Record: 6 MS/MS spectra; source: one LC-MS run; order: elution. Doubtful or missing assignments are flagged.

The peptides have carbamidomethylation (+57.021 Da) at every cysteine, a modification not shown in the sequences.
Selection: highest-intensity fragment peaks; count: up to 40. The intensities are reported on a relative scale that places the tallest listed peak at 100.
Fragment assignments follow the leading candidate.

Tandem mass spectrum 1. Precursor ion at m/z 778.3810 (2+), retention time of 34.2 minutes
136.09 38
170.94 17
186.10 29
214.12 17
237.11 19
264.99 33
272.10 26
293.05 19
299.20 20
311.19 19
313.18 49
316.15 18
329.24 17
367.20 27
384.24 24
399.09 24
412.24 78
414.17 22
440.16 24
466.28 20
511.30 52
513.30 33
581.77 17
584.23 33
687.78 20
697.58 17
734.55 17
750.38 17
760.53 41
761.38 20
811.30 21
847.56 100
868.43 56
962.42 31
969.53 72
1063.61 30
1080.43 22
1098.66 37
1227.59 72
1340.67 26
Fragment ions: {"y3 +QAR[Label:13C(6)15N(4)]": 384.24, "y4 +E": 513.30, "y5 +A": 584.23, "y6 +L": 697.58, "y7 +N": 811.30, "y8 +G": 868.43, "y9 +T": 969.53, "y10 +E": 1098.66, "y11 +E": 1227.59, "y12 +I": 1340.67, "b3 +NTI": 329.24, "y3-NH3": 367.20, "b3-H2O": 311.19, "b4-H2O": 440.16}
Peptide: NTIEETGNLAEQAR[Label:13C(6)15N(4)]
Confidence in the match: 99%
Organism: Homo sapiens

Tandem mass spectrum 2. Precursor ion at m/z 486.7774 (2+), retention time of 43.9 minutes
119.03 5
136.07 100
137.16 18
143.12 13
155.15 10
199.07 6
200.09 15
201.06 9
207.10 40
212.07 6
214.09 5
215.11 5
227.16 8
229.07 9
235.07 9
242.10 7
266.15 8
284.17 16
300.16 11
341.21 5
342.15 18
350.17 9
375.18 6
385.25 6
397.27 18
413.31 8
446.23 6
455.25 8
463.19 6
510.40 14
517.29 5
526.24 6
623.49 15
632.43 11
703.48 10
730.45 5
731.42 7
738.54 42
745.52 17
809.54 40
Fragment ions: {"y1 +K[Label:13C(6)15N(2)]": 155.15, "y2 +E": 284.17, "y3 +L": 397.27, "y4 +L": 510.40, "y5 +L": 623.49, "y6 +D": 738.54, "y7 +A": 809.54, "b2 +YA": 235.07, "b3 +D": 350.17, "b4 +L": 463.19, "y2-H2O": 266.15, "b4-NH3": 446.23, "a2": 207.10}
Peptide: YADLLLEK[Label:13C(6)15N(2)]
Confidence in the match: 99%
Organism: Homo sapiens

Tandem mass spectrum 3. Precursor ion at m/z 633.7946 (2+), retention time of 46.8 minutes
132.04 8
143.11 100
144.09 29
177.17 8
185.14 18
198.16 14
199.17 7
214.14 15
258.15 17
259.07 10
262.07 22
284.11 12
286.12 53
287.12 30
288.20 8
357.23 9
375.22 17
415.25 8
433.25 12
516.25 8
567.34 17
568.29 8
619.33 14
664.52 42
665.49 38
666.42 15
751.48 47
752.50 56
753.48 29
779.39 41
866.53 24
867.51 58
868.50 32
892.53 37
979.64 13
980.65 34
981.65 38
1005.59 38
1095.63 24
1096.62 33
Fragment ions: {"y1 +R[Label:13C(6)15N(4)]": 185.14, "y3 +TF": 433.25, "y5 +AD": 619.33, "y6 +C": 779.39, "y7 +I": 892.53, "y8 +L": 1005.59, "b2 +TC": 262.07, "b3 +L": 375.22, "y3-H2O": 415.25, "b3-H2O": 357.23}
Peptide: TCLICADTFR[Label:13C(6)15N(4)]
Confidence in the match: 99%
Organism: Homo sapiens

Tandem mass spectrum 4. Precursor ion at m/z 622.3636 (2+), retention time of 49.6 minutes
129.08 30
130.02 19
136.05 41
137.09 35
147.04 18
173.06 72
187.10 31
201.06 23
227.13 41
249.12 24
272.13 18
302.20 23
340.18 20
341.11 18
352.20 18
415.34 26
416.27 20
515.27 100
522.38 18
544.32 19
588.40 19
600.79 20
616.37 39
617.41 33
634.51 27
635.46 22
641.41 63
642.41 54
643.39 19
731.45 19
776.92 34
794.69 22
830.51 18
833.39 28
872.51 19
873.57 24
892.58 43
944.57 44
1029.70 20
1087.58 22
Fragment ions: no assignments
Peptide: not identified

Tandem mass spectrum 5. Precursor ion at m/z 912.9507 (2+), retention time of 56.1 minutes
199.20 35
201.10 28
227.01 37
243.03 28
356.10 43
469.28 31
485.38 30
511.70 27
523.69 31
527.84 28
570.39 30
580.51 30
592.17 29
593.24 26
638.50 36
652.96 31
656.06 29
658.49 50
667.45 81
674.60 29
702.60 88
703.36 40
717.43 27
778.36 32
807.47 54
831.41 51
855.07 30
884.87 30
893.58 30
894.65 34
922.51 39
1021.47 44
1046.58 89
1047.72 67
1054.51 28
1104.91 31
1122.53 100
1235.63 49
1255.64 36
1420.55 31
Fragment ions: {"y7": 831.41, "y11": 1255.64, "b2 +LL": 227.01, "b3 +E": 356.10, "b4 +L": 469.28, "b5 +T": 570.39, "y6-NH3": 717.43, "a2": 199.20}
Peptide: LLELTSSYSPDVSDYK[Label:13C(6)15N(2)]
Confidence in the match: 70%
Runners-up: something unlisted (prob. 30%)

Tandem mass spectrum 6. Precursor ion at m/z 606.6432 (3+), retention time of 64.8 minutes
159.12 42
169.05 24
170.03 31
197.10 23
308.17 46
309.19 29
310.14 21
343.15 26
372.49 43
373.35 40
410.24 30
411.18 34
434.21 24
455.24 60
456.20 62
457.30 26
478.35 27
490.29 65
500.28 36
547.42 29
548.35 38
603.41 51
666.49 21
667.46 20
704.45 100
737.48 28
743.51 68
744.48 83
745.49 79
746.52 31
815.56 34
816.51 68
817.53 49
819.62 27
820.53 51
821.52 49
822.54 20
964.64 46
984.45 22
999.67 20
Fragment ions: {"y3 +GTR[Label:13C(6)15N(4)]": 343.15, "y4 +F": 490.29, "y5 +I": 603.41, "y6 +T": 704.45, "y8 +FI": 964.64, "y12(2+)": 737.48, "y14(2+) +GT": 816.51, "b8-NH3": 984.45, "imm. W": 159.12}
Peptide: WGTDEEK[Label:13C(6)15N(2)]FITIFGTR[Label:13C(6)15N(4)]
Confidence in the match: 99%
Organism: Homo sapiens

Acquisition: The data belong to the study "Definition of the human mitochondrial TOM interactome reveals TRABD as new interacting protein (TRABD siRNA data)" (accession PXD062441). The sample was obtained from Homo sapiens. The study maps the human mitochondrial TOM complex interactome and identifies TRABD as a new interactor. In this dataset, HEK293 cells were treated with TRABD siRNA or non-targeting siRNA, SILAC labelled, and lysates were mixed to measure the effect of TRABD knockdown on the cellular proteome, in four biological replicates with a label switch. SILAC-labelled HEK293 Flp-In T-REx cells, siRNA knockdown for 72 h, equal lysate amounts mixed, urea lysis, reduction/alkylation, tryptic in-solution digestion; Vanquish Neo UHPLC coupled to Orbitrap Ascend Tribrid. The sample: strain: HEK293 Flp-In T-REx; material: whole cell lysate; medium: SILAC DMEM high glucose with 10% dialyzed FBS; time: 72 h after siRNA transfection; silac mix: TRABD siRNA versus non-targeting siRNA. Proteins were cut into peptides with trypsin. Mass spectrometer Orbitrap Ascend, fragmentation HCD. Fragment m/z values are accurate only to about 0.5.